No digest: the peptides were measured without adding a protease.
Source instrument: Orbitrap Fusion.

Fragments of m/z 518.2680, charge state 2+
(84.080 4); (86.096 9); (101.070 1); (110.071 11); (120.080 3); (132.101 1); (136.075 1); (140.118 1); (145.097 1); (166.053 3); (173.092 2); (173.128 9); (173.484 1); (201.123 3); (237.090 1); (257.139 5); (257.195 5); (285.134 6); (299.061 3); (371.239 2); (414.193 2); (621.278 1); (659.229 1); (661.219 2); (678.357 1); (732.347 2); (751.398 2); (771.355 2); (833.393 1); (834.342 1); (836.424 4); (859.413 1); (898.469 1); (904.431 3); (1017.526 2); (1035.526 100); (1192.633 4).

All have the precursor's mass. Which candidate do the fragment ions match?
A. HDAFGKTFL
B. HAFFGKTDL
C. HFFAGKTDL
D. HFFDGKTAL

Candidate D. Counting the matched b and y ions gives 3 for A, 3 for B, 5 for C and 7 for D.

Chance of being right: 0.99
Fragment annotation: imm K-NH3 (84.080), imm L/I (86.096), imm H (110.071), imm F (120.080), y1 (132.101), a2 (257.139), b2 (285.134), b3-H2O (414.193), b6 (732.347), y7 (751.398), b7 (833.393), y8 (898.469), b8 (904.431), prec (1035.526)